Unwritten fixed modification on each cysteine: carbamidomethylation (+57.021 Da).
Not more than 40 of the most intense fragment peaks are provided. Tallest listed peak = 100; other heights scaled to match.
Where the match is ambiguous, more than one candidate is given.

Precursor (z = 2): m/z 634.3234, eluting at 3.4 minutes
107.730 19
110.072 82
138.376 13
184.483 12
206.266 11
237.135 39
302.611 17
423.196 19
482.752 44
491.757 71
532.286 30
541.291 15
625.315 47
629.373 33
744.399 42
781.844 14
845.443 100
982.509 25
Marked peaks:
629.373  y6
744.399  y7
845.443  y8
982.509  y9
491.757  y9^2+
541.291  y10^2+
423.196  b4
482.752  y9-H2O^2+
532.286  y10-H2O^2+
625.315  parent-H2O^2+
237.135  internal VH
110.072  imm(H)
Assignment: ADVHTDATGRPK (confidence 0.90)
Modified residues: none
Elemental formula: C52H86N18O19
Monoisotopic mass: 1266.6317 Da
Cleavages seen: 5 of 11
Source protein: RRM domain-containing protein (ASPBRDRAFT_121603, A0A1L9UNF0)
Organism: Aspergillus brasiliensis
Precursor neutral mass: 1266.632 Da

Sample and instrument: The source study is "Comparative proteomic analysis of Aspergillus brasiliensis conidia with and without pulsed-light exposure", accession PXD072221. Source species: Aspergillus brasiliensis CBS 101740. The sample: strain: CBS 101740; material: conidia; treatment: pulsed light; dose: 1.24 J/cm2. The peptides result from digestion with trypsin. Run on Q Exactive HF.